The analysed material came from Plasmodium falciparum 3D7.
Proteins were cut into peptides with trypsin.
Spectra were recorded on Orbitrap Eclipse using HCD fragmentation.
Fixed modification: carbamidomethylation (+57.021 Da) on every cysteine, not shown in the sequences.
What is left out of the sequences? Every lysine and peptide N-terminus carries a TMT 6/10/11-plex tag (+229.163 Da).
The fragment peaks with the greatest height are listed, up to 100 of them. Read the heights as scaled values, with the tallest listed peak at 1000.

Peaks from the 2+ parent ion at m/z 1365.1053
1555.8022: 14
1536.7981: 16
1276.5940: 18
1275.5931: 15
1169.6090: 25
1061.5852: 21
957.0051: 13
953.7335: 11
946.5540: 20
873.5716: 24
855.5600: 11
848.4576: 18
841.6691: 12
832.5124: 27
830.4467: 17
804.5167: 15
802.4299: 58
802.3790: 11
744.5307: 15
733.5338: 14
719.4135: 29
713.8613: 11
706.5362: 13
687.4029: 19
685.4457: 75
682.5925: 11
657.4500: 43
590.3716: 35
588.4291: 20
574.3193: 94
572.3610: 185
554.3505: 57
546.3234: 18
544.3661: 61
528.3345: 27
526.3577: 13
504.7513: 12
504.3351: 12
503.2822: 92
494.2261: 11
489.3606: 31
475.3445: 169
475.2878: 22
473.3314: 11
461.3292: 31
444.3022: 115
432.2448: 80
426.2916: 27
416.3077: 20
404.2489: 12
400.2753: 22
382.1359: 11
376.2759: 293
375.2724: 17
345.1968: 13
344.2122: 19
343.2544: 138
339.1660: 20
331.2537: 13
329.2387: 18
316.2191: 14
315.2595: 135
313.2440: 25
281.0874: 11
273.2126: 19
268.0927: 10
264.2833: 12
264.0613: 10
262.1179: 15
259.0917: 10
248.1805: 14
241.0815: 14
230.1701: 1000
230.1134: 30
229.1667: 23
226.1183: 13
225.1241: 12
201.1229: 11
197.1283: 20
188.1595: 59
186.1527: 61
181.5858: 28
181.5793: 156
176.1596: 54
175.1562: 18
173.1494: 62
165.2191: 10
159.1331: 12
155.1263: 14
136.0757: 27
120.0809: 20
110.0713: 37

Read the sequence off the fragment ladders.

At charge 2+, a precursor m/z of 1365.1053 gives a neutral mass of 2728.196 Da.

y ladder as read from the C-terminus, with water plus a proton (19.018) as the base:
y1 376.2759: +357.2581 = K(+229.16)
y2 475.3445: +99.0686 = V
y3 590.3716: +115.0271 = D
y4 719.4135: +129.0419 = E
y5 848.4576: +129.0441 = E
Subtracting the last y ion from MH+: 1880.75 = a stretch that the mass alone does not identify

b series, reading in from the N-terminus, initial value a proton (1.007):
b1 343.2544: +342.2471 = L/I with the terminal +229.16
b2 444.3022: +101.0478 = T
b3 572.3610: +128.0588 = Q
b4 685.4457: +113.0847 = L/I
b5 832.5124: +147.0667 = F
b6 946.5540: +114.0416 = N
b7 1061.5852: +115.0312 = D

The complement of y 848.4576 lies 820.17 from b 1061.5852: a stretch that the mass alone does not identify

Partial sequence: LTQLFND{820.17}EEDVK. Read L as L or I.

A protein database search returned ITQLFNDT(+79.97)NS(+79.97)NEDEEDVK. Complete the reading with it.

820.17: T(+79.97)NS(+79.97)NED, 820.168 by calculation
The peptide's calculated mass is 2728.192 Da.

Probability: 0.99
Annotated peaks: y1 (376.28) | y2 (475.34) | y3 (590.37) | y4 (719.41) | y5 (848.46) | b1 (343.25) | b2 (444.30) | b3 (572.36) | b4 (685.45) | b5 (832.51) | b6 (946.55) | b7 (1061.59) | y5-H2O (830.45) | y9-H3PO4 (1275.59) | b2-H2O (426.29) | b3-H2O (554.35) | a1 (315.26) | a2 (416.31) | a3 (544.37) | a4 (657.45) | a5 (804.52) | Imm-F (120.08) | cleaved tag (230.17) | y9-H3PO4 isotope (1276.59)